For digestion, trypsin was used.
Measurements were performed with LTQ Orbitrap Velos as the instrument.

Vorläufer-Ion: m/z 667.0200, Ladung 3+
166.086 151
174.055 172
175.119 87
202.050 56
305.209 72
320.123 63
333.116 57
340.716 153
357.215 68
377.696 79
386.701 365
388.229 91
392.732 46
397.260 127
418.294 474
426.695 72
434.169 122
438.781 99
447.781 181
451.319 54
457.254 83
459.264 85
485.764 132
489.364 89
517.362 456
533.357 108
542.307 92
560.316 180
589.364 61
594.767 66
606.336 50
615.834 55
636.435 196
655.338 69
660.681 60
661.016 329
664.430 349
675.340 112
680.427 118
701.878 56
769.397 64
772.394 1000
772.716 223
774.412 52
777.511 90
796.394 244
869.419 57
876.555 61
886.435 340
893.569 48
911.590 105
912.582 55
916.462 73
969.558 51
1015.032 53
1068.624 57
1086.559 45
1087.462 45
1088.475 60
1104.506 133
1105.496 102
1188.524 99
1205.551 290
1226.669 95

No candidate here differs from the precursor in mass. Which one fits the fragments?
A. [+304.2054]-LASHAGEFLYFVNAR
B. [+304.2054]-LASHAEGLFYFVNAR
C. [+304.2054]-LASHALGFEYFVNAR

B ([+304.2054]-LASHAEGLFYFVNAR). Matched b and y fragment ions: 9 for A, 13 for B and 8 for C.

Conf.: 0.90
Fragment matches:
ion	m/z
y1	175.119
intact tag	305.209
b4++	357.215
b5++	392.732
b1	418.294
b6++	457.254
y4	459.264
b7++	485.764
b8++	542.307
y5	606.336
b9++	615.834
parent-H2O+++	661.016
y6	769.397
y7	916.462
y9	1086.559